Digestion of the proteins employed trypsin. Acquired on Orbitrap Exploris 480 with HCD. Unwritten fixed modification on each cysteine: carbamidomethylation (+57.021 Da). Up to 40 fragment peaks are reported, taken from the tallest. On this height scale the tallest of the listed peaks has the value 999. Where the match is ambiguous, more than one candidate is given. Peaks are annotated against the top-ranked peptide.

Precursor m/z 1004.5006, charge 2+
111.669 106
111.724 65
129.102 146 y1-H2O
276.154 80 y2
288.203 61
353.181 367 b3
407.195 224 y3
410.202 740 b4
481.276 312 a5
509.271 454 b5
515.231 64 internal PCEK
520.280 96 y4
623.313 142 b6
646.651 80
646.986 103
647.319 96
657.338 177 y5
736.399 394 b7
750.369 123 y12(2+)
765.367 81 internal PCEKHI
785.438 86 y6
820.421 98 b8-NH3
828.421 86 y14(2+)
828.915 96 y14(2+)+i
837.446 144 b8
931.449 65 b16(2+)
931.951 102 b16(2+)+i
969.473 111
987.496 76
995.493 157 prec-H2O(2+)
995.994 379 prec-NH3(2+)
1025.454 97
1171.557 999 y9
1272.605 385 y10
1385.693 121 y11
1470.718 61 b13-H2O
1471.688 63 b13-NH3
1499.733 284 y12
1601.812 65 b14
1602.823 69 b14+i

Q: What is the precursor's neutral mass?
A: It comes to 2006.987 Da, via (m/z − 1.00728) × 2.

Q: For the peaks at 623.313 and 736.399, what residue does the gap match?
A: A difference of 113.086 is observed; it matches leucine or isoleucine (L/I), residue mass 113.084.

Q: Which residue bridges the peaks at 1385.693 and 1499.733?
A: The match is asparagine (N): gap 114.040, residue mass 114.043.

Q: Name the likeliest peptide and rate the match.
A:
- [-17.0265]-QLQGVNLTPCEKHIMEK - very high, 99%